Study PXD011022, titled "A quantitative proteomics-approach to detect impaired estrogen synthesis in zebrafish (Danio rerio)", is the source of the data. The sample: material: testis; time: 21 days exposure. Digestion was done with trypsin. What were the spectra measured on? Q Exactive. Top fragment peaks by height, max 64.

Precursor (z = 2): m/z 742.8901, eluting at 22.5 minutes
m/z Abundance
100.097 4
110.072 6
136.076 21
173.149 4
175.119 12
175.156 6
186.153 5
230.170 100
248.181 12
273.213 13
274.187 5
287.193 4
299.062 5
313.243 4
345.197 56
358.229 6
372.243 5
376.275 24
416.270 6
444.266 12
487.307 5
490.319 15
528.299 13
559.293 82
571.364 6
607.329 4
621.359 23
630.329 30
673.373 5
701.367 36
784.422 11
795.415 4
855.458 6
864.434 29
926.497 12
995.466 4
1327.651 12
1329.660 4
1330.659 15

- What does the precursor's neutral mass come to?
  1483.766 Da, calculated as (m/z − 1.00728) × 2.

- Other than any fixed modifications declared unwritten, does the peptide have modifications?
  Yes. Modification entry: a TMT 6/10/11-plex tag on the N-terminus and a TMT 6/10/11-plex tag on K9.

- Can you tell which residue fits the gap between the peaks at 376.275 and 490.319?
  The interval measures 114.044 and matches asparagine (N), residue mass 114.043.

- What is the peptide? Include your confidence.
  - [+229.1629]-DVDAAYMNK[+229.1629] (almost certain)

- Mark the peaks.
  - Imm-Y, 136.076
- tag ion, 230.170
- b1, 345.197
- y1, 376.275
- a2, 416.270
- b2, 444.266
- y2, 490.319
- b3, 559.293
- y3, 621.359
- b4, 630.329
- a5, 673.373
- b5, 701.367
- y4, 784.422
- y5, 855.458
- b6, 864.434
- y6, 926.497
- b7, 995.466